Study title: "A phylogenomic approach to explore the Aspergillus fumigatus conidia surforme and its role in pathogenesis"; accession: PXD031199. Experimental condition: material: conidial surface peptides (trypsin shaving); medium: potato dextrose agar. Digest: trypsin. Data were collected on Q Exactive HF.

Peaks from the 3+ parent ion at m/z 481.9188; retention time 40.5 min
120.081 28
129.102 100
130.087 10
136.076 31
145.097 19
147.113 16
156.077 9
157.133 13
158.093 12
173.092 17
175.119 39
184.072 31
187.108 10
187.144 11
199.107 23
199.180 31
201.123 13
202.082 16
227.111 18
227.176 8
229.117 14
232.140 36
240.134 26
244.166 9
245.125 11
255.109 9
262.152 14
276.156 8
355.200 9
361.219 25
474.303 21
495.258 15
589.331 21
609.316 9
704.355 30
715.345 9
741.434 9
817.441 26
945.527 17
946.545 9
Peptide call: GGSAPEKIDDIVSR, 0.50; GGSAPEKLDDIVSR, 0.50
The sequence fits with Ile and with Leu.
Neutral mass: 1442.735 Da
Ions assigned under the best match: y1-NH3 (158.093), y1 (175.119), b3-H2O (184.072), b3 (202.082), y2-NH3 (245.125), b4-H2O (255.109), y2 (262.152), internal PEK (355.200), y3 (361.219), y4 (474.303), y5 (589.331), y6 (704.355), y7 (817.441), y8 (945.527)